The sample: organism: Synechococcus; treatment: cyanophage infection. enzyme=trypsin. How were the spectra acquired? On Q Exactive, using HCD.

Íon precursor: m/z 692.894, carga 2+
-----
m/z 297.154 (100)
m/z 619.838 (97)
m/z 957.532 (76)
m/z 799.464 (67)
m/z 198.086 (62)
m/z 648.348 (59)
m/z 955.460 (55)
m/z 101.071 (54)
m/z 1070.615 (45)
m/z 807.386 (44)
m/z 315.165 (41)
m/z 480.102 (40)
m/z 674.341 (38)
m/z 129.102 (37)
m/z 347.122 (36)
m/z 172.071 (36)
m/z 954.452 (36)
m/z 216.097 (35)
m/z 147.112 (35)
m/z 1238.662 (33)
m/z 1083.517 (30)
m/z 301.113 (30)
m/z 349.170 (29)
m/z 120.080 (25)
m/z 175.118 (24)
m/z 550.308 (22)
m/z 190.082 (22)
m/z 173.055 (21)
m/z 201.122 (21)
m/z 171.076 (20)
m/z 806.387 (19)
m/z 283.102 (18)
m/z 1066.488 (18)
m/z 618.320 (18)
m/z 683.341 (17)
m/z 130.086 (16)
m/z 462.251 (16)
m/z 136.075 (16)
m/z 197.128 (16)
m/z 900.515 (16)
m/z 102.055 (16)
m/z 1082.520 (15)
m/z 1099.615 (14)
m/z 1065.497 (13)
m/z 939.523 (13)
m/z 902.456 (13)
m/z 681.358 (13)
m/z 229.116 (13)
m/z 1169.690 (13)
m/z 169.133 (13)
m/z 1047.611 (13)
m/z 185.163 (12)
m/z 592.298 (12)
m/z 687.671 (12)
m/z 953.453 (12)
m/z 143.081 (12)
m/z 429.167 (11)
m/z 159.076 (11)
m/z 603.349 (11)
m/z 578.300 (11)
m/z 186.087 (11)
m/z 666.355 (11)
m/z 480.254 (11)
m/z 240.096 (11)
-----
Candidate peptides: {"(+57.02)-GTVIGTPVASAQVK": "70%"}
Observed mass: 1383.773 Da
Assigned peaks: immonium Q (101.071); y1-18 (129.102); y1-17 (130.086); y1 (147.112); b2-18 (198.086); b2 (216.097); b3-18 (297.154); b3 (315.165); y6 (603.349); y8 (799.464); y9 (900.515); y10-18 (939.523); y10 (957.532); y11 (1070.615); y12 (1169.690); b13 (1238.662)